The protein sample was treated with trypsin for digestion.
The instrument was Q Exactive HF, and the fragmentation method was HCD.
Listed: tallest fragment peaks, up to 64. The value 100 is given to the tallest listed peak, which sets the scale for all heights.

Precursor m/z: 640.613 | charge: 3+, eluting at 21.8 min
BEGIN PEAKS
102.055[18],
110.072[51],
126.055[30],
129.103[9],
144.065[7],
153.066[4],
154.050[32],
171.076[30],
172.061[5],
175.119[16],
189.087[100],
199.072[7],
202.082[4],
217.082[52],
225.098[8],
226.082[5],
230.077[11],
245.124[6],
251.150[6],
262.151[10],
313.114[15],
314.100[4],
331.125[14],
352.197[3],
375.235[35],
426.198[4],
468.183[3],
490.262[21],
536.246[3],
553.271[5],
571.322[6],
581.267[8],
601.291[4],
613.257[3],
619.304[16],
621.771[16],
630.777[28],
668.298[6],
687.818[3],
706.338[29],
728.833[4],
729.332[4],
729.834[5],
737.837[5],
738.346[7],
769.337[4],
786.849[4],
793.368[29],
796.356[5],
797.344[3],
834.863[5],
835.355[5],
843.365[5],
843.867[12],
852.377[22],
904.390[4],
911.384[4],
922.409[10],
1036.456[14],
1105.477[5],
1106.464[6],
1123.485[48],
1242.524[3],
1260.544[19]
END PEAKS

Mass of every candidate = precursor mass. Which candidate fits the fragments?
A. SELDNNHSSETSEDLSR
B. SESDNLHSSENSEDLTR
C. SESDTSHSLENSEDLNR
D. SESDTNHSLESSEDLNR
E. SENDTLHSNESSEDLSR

Pick E, SENDTLHSNESSEDLSR. b and y ions matched to peaks: 8 for A, 3 for B, 3 for C, 3 for D and 17 for E.

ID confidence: 0.99
Annotation: 102.055 (Imm-E) | 110.072 (Imm-H) | 175.119 (y1) | 189.087 (a2) | 199.072 (b2-H2O) | 202.082 (internal SN) | 217.082 (b2) | 225.098 (internal HS) | 230.077 (internal ND) | 245.124 (y2-NH3) | 251.150 (internal LH) | 262.151 (y2) | 313.114 (b3-H2O) | 314.100 (b3-NH3) | 331.125 (b3) | 352.197 (internal TLH) | 375.235 (y3) | 468.183 (internal HSNE) | 490.262 (y4) | 601.291 (y5-H2O) | 619.304 (y5) | 621.771 (y11-H2O 2+) | 630.777 (y11 2+) | 706.338 (y6) | 728.833 (y13-H2O 2+) | 729.332 (y13-NH3 2+) | 729.834 (y13-NH3 2+ isotope) | 737.837 (y13 2+) | 786.849 (y14-NH3 2+) | 793.368 (y7) | 797.344 (b7) | 843.365 (y15-H2O 2+) | 843.867 (y15-NH3 2+) | 852.377 (y15 2+) | 922.409 (y8) | 1036.456 (y9) | 1105.477 (y10-H2O) | 1106.464 (y10-NH3) | 1123.485 (y10) | 1242.524 (y11-H2O) | 1260.544 (y11)